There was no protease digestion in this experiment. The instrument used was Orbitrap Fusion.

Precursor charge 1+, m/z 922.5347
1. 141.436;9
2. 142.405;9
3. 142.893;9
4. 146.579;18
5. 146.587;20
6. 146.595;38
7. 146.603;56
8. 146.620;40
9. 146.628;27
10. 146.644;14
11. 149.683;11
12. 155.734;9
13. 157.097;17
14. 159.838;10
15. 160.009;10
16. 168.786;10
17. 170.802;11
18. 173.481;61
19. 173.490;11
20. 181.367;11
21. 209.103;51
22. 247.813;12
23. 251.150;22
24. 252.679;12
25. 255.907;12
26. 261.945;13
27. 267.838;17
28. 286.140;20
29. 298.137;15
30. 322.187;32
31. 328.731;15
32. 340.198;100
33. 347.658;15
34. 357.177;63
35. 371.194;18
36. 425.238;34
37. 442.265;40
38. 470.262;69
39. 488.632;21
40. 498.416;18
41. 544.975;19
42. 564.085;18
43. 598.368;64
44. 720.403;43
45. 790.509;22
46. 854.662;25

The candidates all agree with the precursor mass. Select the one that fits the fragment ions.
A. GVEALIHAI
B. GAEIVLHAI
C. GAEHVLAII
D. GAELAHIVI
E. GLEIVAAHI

A fits best.

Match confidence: 98%
Explained peaks: y_3 = 340.198; b_2 = 157.097; b_3 = 286.140; b_4 = 357.177; b_5 = 470.262; b_7 = 720.403; y_3-H2O = 322.187; a_5 = 442.265